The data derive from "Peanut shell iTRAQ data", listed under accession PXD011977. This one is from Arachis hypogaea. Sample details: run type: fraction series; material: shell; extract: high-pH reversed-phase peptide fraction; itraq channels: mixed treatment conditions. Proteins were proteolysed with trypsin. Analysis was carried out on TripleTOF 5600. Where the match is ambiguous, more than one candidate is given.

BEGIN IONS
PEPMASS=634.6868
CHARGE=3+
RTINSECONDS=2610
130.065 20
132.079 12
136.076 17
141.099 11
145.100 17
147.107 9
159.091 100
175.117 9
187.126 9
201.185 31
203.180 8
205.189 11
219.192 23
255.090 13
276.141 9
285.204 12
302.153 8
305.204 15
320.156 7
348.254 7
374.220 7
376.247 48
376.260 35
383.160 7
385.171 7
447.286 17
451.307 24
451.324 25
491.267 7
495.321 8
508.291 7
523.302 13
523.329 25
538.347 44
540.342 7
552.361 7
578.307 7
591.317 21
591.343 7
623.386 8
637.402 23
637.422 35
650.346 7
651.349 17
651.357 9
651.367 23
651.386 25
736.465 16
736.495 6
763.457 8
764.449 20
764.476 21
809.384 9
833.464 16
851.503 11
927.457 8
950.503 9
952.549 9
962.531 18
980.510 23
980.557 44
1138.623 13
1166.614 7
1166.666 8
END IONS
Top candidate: (+304.21)-AFQLSEWVVSK(+304.21)
How sure: high
Modified residues: an iTRAQ 8-plex tag on the N-terminus and an iTRAQ 8-plex tag on K11
Matched intensity: 47%
Cleavages seen: 10 of 10
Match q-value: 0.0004
Measured neutral mass: 1901.039 Da
Assigned peaks:
imm. W 159.091
int. FQ 276.141
a1 348.254
b1 376.247
y1 451.324
a2 495.321
b2 523.329
y2 538.347
a3 623.386
y3 637.422
b3 651.386
a4 736.465
y4 736.495
b4 764.449
b5-H2O 833.464
b5 851.503
a6 952.549
b6-H2O 962.531
b6 980.557
y7 1138.623
b7 1166.614